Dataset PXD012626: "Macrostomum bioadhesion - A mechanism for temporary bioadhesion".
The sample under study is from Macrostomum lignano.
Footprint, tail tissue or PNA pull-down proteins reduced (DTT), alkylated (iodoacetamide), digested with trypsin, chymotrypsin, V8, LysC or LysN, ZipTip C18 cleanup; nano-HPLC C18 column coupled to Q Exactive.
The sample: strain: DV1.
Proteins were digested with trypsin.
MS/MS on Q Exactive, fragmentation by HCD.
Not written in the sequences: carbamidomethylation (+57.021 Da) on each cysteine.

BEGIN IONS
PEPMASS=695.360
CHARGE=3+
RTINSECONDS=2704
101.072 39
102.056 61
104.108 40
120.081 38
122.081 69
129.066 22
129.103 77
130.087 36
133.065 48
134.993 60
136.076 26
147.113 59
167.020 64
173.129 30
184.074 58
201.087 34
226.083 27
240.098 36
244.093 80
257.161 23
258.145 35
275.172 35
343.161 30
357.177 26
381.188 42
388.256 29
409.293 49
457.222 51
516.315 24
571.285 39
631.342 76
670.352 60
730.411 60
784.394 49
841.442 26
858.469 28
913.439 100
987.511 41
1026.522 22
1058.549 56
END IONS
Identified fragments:
147.113 y_1+
275.172 y_2+
388.256 y_3+
516.315 y_4+
631.342 y_5+
730.411 y_6+
858.469 y_7+
987.511 y_8+
1058.549 y_9+
257.161 b_2+
571.285 b_5+
670.352 b_6+
784.394 b_7+
913.439 b_8+
457.222 b_8++
1026.522 b_9+
129.103 y_1-H2O+
130.087 y_1-NH3+
258.145 y_2-NH3+
841.442 y_7-NH3+
201.087 int(AE)
244.093 int(QD)
343.161 int(VNE)
357.177 int(NEL)
101.072 immonium Q
102.056 immonium E
Candidates:
#1 KQQDAVNELAEQVDQLQK: 99%
Modified residues: none; Chemical formula: C87H146N26O33; Theoretical neutral mass: 2083.0546 Da; Explained intensity: 66%; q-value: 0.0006; Order not shown by the fragments: K1-Q2, Q3-A5